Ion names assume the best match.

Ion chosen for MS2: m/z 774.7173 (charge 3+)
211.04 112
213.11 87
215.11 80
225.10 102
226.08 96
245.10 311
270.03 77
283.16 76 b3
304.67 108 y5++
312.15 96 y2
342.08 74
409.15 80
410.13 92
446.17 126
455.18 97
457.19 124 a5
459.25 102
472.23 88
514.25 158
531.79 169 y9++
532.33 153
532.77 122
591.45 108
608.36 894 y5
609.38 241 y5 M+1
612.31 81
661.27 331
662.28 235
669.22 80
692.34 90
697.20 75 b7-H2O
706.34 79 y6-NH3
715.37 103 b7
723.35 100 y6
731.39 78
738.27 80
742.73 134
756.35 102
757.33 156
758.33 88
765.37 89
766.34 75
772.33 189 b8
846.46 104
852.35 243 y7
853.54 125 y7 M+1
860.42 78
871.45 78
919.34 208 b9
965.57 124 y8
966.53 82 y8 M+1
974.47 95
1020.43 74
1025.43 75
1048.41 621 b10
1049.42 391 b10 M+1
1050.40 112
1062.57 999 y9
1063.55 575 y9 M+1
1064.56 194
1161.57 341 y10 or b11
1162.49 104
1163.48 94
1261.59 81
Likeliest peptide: GPKSDDDGFEIVPIEDPAKHR (99%)
PTMs: none; Theoretical neutral mass: 2321.1288 Da; Explained intensity: 56%; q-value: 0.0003; Residues whose order the peaks leave open: G1-K3, S4-D7, I11-V12, P17-K19, H20-R21

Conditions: Origin (species): Homo sapiens. Sample conditions: strain: HEK293A; material: cells; genotype: co-transfected NTD-RRP1B and CTD-PP1g split TurboID; treatment: biotin labeling; time: 4 h biotin labeling; extract: streptavidin affinity purification, on-bead digestion. Protease used: trypsin. The instrument in this experiment was LTQ Orbitrap; ions were fragmented by HCD. Fragment masses are of low resolution, good to about 0.5 m/z.